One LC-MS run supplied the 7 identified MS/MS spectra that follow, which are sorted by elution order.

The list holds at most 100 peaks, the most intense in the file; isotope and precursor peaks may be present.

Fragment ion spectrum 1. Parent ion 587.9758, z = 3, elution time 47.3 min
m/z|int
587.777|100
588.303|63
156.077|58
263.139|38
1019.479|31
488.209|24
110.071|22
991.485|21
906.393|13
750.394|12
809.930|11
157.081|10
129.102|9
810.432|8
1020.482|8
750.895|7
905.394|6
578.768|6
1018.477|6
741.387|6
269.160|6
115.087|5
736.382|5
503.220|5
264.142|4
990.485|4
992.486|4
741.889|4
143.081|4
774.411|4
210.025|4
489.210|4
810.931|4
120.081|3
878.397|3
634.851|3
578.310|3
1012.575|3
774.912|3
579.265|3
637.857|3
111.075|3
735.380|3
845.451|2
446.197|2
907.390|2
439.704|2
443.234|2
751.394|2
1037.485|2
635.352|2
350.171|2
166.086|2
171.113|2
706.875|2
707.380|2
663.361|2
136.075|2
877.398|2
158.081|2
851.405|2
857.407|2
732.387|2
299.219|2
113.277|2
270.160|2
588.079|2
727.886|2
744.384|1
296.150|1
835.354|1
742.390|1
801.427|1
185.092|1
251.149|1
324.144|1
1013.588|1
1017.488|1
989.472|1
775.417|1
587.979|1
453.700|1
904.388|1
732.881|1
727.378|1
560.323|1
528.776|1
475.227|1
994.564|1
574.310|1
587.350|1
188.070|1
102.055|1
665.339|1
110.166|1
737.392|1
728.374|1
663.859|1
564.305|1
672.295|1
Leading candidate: RSEDPSGKKAVLGSSPF - 0.99
Identified fragments:
y2	263.139
b4	488.209
b15++	750.394
b15++ iso1	750.895
b15-H2O++	741.387
y2 iso1	264.142
b15-H2O++ iso1	741.889
b4 iso1	489.210
Imm-F	120.081
b12++	634.851
b11++	578.310
y13++	637.857
b15++ iso2	751.394
b12++ iso1	635.352
y3	350.171
y1	166.086
b14++	706.875
b14++ iso1	707.380
b13++	663.361
b8	857.407
b15-H2O++ iso2	742.390
parent+++	587.979
b10++	528.776
Imm-E	102.055
b13++ iso1	663.859
b6	672.295

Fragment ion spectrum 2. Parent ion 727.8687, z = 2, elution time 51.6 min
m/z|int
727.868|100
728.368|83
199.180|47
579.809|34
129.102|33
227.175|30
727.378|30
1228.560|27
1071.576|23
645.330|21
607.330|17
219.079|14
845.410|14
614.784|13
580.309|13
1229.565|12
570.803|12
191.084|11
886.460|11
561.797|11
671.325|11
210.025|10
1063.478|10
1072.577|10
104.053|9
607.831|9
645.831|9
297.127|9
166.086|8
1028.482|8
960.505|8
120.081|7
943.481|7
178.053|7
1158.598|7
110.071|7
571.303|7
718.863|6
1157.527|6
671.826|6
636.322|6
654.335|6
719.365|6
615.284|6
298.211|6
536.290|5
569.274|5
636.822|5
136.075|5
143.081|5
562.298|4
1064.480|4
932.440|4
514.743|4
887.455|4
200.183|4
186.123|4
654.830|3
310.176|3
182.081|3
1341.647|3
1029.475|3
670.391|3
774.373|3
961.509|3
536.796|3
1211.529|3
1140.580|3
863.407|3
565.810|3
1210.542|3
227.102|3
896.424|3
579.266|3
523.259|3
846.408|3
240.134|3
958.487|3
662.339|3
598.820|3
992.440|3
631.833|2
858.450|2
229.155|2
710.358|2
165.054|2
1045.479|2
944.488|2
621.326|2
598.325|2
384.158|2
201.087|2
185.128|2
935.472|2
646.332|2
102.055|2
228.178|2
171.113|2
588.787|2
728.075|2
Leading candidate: LLAESRSEGKSMF - 0.99
Identified fragments:
parent++	727.868
parent++ iso1	728.368
a2	199.180
b11++	579.809
b2	227.175
y11	1228.560
b10	1071.576
b12++	645.330
SM internal	219.079
y11++	614.784
b11++ iso1	580.309
y11 iso1	1229.565
b11-H2O++	570.803
SM-CO internal	191.084
b8	886.460
y12++	671.325
b10 iso1	1072.577
Imm-M	104.053
b12++ iso1	645.831
y2	297.127
y1	166.086
y9	1028.482
Imm-F	120.081
b9	943.481
b11	1158.598
b11-H2O++ iso1	571.303
parent-H2O++	718.863
y10	1157.527
y12++ iso1	671.826
b12-H2O++	636.322
parent-H2O++ iso1	719.365
y11++ iso1	615.284
b3	298.211
b10++	536.290
y5	569.274
b12-H2O++ iso1	636.822
y9++	514.743
b8 iso1	887.455
a2 iso1	200.183
GK internal	186.123
y12	1341.647
b6	670.391
b10++ iso1	536.796
y11-NH3	1211.529
y11-H2O	1210.542
y10++	579.266
b9 iso1	944.488
y3	384.158
AE internal	201.087
LA internal	185.128
b12++ iso2	646.332
Imm-E	102.055
b2 iso1	228.178

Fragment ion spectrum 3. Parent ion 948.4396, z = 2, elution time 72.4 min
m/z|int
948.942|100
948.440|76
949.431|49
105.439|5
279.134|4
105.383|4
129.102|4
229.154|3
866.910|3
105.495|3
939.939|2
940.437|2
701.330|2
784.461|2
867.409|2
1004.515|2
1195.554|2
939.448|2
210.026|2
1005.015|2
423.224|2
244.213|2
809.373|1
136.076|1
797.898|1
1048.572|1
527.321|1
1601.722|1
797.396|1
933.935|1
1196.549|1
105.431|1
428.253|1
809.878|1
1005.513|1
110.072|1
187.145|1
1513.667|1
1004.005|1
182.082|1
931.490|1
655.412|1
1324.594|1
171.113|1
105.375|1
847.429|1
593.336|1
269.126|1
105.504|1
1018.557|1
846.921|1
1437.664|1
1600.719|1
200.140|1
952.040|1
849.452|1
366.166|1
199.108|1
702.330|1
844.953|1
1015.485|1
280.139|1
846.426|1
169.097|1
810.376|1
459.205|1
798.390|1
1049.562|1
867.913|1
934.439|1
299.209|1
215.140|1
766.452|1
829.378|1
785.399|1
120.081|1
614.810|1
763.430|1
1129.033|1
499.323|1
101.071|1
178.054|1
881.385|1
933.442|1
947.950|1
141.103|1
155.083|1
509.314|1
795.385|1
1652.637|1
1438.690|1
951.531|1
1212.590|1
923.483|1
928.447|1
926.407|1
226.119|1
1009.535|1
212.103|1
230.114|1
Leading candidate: [+42.0106]-MERIEGASVGRC[+57.0215]AASPY - 0.99
Identified fragments:
parent++ iso1	948.942
parent++	948.440
y2	279.134
parent-NH3++	939.939
parent-NH3++ iso1	940.437
b5	701.330
y12	1195.554
parent-H2O++	939.448
b15++	809.373
Imm-Y	136.076
y15++ iso1	797.898
b15-NH3 iso1	1601.722
y15++	797.396
y12 iso1	1196.549
b15++ iso1	809.878
b14-NH3	1513.667
y1	182.082
y13	1324.594
y14	1437.664
b15-NH3	1600.719
y3	366.166
b5 iso1	702.330
b9	1015.485
y2 iso1	280.139
b15++ iso2	810.376
b3	459.205
b7	829.378
b11++	614.810
y8	881.385
AAS-H2O internal	212.103
AAS internal	230.114

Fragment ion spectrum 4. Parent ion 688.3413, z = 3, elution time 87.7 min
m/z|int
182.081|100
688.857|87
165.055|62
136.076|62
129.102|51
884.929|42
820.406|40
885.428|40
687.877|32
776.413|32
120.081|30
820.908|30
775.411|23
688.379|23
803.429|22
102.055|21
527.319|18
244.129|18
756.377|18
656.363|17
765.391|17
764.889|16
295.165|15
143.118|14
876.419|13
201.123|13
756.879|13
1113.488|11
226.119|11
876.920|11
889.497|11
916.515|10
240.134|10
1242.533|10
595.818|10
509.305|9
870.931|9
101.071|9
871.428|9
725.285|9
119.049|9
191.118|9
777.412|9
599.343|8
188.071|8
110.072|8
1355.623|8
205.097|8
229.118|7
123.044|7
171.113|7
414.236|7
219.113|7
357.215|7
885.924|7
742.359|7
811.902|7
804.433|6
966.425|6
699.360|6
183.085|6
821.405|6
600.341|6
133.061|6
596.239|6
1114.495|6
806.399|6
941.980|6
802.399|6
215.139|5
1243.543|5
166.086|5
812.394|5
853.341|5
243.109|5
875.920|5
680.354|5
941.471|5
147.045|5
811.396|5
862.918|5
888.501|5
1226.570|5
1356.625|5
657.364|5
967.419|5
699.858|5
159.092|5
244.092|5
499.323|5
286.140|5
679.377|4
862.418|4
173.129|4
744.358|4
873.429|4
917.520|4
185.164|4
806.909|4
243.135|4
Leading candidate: GLDKIEFLQSHENQEIY - 0.99
Identified fragments:
y1	182.081
Imm-Y	136.076
b15++	884.929
b14++	820.406
b15++ iso1	885.428
Imm-F	120.081
b14++ iso1	820.908
b7	803.429
Imm-E	102.055
b5	527.319
DK internal	244.129
b13++	756.377
b6	656.363
y2	295.165
a2	143.118
b15-NH3++	876.419
LD-CO internal	201.123
b13++ iso1	756.879
b15-NH3++ iso1	876.920
b8	916.515
b5-H2O	509.305
Imm-Q	101.071
Imm-H	110.072
LD internal	229.118
b2	171.113
b4	414.236
LDK internal	357.215
b15++ iso2	885.924
b14-NH3++	811.902
b7 iso1	804.433
b12++	699.360
y1 iso1	183.085
b14++ iso2	821.405
b16++ iso1	941.980
IE-CO internal	215.139
NQ internal	243.109
b15-H2O++	875.920
b16++	941.471
b14-H2O++	811.396
b6 iso1	657.364
b12++ iso1	699.858
EN internal	244.092
a5	499.323
b3	286.140
b8 iso1	917.520
IE internal	243.135

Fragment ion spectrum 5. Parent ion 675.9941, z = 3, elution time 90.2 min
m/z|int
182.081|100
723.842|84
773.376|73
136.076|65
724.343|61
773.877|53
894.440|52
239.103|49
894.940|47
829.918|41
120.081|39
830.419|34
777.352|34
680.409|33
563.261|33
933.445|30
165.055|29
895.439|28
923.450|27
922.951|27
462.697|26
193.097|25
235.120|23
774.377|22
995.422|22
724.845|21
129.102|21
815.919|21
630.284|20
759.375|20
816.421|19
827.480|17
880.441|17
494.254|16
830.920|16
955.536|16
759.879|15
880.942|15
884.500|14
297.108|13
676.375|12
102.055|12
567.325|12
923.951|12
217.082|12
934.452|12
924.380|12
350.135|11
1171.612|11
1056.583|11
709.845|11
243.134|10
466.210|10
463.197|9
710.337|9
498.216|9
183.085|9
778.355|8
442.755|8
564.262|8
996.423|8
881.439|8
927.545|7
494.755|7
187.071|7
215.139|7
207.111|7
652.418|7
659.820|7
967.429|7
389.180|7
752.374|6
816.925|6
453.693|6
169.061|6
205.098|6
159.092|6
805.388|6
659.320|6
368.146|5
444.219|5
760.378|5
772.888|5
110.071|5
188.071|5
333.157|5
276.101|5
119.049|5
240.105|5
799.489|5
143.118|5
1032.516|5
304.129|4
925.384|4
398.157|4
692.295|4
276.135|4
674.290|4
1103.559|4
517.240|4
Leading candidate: SFPIRRDDGSWEVIEGY - 0.90
Identified fragments:
y1	182.081
b12++	723.842
b13++	773.376
Imm-Y	136.076
b12++ iso1	724.343
b13++ iso1	773.877
b15++	894.440
y2	239.103
b15++ iso1	894.940
b14++	829.918
Imm-F	120.081
b14++ iso1	830.419
b15++ iso2	895.439
b16++ iso1	923.450
b16++	922.951
b13++ iso2	774.377
b12++ iso2	724.845
b8++	494.254
b14++ iso2	830.920
Imm-E	102.055
b16++ iso2	923.951
y3-H2O	350.135
IE internal	243.134
y1 iso1	183.085
b8++ iso1	494.755
EG internal	187.071
IE-CO internal	215.139
a2	207.111
b11++ iso1	659.820
EG-H2O internal	169.061
Imm-W	159.092
b11++	659.320
y3	368.146
y2 iso1	240.105

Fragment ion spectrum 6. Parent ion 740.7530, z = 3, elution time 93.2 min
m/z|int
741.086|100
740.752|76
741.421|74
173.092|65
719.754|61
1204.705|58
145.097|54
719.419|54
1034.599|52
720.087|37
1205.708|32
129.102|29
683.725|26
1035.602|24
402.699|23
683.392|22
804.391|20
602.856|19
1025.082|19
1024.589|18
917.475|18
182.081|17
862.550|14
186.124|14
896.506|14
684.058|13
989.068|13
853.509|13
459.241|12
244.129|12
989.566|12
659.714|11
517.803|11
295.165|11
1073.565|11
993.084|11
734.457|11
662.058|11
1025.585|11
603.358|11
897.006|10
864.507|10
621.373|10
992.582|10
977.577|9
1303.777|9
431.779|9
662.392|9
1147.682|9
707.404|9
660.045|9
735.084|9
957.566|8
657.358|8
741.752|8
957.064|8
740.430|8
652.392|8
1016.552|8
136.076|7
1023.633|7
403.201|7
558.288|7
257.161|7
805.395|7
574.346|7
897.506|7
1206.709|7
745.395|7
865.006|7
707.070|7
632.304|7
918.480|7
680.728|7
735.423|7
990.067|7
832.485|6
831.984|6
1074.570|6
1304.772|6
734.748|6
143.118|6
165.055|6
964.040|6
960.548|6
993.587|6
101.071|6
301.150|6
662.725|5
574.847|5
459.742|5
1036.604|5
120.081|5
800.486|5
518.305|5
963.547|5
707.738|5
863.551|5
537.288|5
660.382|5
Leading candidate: TAAGKEVM[+15.9949]LVGIGDKIRGILY - 0.99
Identified fragments:
parent+++ iso1	741.086
parent+++	740.752
parent+++ iso2	741.421
b2	173.092
parent-CH4SO+++ iso1	719.754
y11	1204.705
a2	145.097
parent-CH4SO+++	719.419
y9	1034.599
parent-CH4SO+++ iso2	720.087
y11 iso1	1205.708
y19+++ iso1	683.725
y9 iso1	1035.602
b8++	402.699
y19+++	683.392
b8	804.391
y11++	602.856
y19++ iso1	1025.082
y19++	1024.589
b9	917.475
y1	182.081
y7	862.550
GK internal	186.124
y16++	896.506
y19+++ iso2	684.058
y18++	989.068
b9++	459.241
b3	244.129
y18++ iso1	989.566
y18+++	659.714
y9++	517.803
y2	295.165
b11	1073.565
y19-CH4SO++ iso1	993.084
y6	734.457
y19++ iso2	1025.585
y11++ iso1	603.358
y16++ iso1	897.006
y16-CH4SO++	864.507
y5	621.373
y19-CH4SO++	992.582
y8	977.577
y12	1303.777
y7++	431.779
y10	1147.682
y20+++ iso1	707.404
y18+++ iso1	660.045
parent-H2O+++ iso1	735.084
y18-CH4SO++ iso1	957.566
b7	657.358
parent+++ iso3	741.752
y18-CH4SO++	957.064
y12++	652.392
b10	1016.552
Imm-Y	136.076
b8++ iso1	403.201
b6	558.288
AGK internal	257.161
b8 iso1	805.395
y10++	574.346
y16++ iso2	897.506
y11 iso2	1206.709
y16-CH4SO++ iso1	865.006
y20+++	707.070
b9 iso1	918.480
parent-H2O+++ iso2	735.423
y18++ iso2	990.067
y15++ iso1	832.485
y15++	831.984
b11 iso1	1074.570
y12 iso1	1304.772
parent-H2O+++	734.748
b19++ iso1	964.040
y17++	960.548
y19-CH4SO++ iso2	993.587
b4	301.150
y10++ iso1	574.847
b9++ iso1	459.742
y9 iso2	1036.604
y9++ iso1	518.305
b19++	963.547
y20+++ iso2	707.738
y7 iso1	863.551
b11++	537.288
y18+++ iso2	660.382

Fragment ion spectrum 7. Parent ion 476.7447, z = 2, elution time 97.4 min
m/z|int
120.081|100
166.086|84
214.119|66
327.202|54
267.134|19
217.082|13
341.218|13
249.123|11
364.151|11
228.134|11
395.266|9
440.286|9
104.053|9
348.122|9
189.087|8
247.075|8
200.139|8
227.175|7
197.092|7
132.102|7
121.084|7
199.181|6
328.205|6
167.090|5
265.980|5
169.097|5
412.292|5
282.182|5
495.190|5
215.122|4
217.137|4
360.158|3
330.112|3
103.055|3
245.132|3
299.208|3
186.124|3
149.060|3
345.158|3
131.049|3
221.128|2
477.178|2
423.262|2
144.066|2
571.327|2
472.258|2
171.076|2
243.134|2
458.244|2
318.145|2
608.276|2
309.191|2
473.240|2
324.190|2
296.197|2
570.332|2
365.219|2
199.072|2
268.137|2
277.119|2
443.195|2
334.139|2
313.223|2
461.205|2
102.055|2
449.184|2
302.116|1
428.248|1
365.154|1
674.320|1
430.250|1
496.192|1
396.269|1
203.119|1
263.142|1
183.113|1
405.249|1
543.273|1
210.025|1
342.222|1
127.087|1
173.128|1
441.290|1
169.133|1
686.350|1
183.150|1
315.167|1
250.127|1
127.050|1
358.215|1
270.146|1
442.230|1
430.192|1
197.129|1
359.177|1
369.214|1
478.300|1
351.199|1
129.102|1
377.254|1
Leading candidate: VNLIMDTF - 0.99
Identified fragments:
Imm-F	120.081
y1	166.086
b2	214.119
b3	327.202
y2	267.134
DT internal	217.082
NLI internal	341.218
y2-H2O	249.123
y3-H2O	364.151
NL internal	228.134
b4	440.286
Imm-M	104.053
MDT internal	348.122
DT-CO internal	189.087
MD internal	247.075
NL-CO internal	200.139
LI internal	227.175
b2-NH3	197.092
Imm-F iso1	121.084
LI-CO internal	199.181
b3 iso1	328.205
y1 iso1	167.090
a4	412.292
y4-H2O	495.190
b2 iso1	215.122
IM-CO internal	217.137
IMD internal	360.158
MDT-H2O internal	330.112
IM internal	245.132
a3	299.208
a2	186.124
b4-NH3	423.262
b5	571.327
NLIM internal	472.258
y5-H2O	608.276
b3-H2O	309.191
LIMD internal	473.240
DT-H2O internal	199.072
y2 iso1	268.137
IMDT internal	461.205
y3-H2O iso1	365.154
y4-H2O iso1	496.192
NLI internal iso1	342.222
b4 iso1	441.290
b6	686.350
y2-H2O iso1	250.127
LIM internal	358.215

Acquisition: Sample species: Homo sapiens. Sample conditions: material: prefrontal cortex, sarkosyl-insoluble filament extract; clinical group: FTLD-TDP type C; extract: sarkosyl-insoluble, chymotrypsin digest; fraction: 3. Peptides were produced with chymotrypsin as the protease. Instrument and fragmentation method: Q Exactive Plus, HCD.